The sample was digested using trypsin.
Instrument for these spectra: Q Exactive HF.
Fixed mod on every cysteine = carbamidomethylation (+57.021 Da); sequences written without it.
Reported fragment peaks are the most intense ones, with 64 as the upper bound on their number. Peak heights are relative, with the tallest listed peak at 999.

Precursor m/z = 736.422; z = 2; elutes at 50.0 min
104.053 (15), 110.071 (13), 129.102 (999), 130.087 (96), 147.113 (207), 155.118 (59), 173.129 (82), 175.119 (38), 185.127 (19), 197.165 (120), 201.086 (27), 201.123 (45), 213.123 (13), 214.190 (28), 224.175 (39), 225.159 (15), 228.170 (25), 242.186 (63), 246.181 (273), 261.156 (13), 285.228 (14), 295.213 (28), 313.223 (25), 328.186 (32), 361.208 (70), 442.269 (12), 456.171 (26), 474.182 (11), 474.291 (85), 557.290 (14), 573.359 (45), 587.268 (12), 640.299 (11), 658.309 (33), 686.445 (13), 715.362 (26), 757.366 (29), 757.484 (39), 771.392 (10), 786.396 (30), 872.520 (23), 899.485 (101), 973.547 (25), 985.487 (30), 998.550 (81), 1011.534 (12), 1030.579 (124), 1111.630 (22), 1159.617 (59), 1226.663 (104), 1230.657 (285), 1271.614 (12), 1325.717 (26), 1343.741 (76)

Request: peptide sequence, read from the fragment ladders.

The precursor, m/z 736.422 with charge state 2+, has neutral mass 1470.829 Da.

y series from the C-terminal end, starting value H2O + H+ (19.018):
y1 147.113: +128.095 = K
y2 246.181: +99.068 = V
y3 361.208: +115.027 = D
y4 474.291: +113.083 = L/I
y5 573.359: +99.068 = V
y6 686.445: +113.086 = L/I
y7 757.484: +71.039 = A
y9 973.547: +216.063 = a mass that would fit D + T, or E + S
y10 1030.579: +57.032 = G
y11 1159.617: +129.038 = E
y12 1230.657: +71.040 = A
y13 1343.741: +113.084 = L/I
From the end of the y ladder to the whole peptide (MH+): 128.10 = K

b-ion series, N-terminus onward, starting at 1.007 (a proton):
b2 242.186: +241.179 = a mass that would fit K + L/I
b3 313.223: +71.037 = A
b4 442.269: +129.046 = E
b 715.362: +273.093 = a mass that would fit S + W
b 786.396: +71.034 = A
b 899.485: +113.089 = L/I
b 998.550: +99.065 = V
b 1111.630: +113.080 = L/I
b 1226.663: +115.033 = D
b 1325.717: +99.054 = V
Last b -> MH+ - H2O (whole peptide): 128.11 = K

The steps fix KLAEG<216.063>ALVLDVK, where a mass stands for residues that they leave open. Any L could be I.

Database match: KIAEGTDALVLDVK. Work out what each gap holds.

TD accounts for the 216.063 gap (calc. 216.075).
Whole peptide: calculated 1470.829 Da, measured 1470.829.

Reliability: very high
Matched peaks: 147.113: y1, 246.181: y2, 361.208: y3, 474.291: y4, 573.359: y5, 686.445: y6, 757.484: y7, 973.547: y9, 1030.579: y10, 1159.617: y11, 1230.657: y12, 1343.741: y13, 242.186: b2, 313.223: b3, 442.269: b4, 715.362: b7, 786.396: b8, 899.485: b9, 998.550: b10, 1111.630: b11, 1226.663: b12, 1325.717: b13, 129.102: y1-18, 130.087: y1-17, 228.170: y2-18, 224.175: b2-18, 225.159: b2-17, 295.213: b3-18, 214.190: a2, 285.228: a3, 185.127: internal IA, 201.086: internal AE, 328.186: internal VLD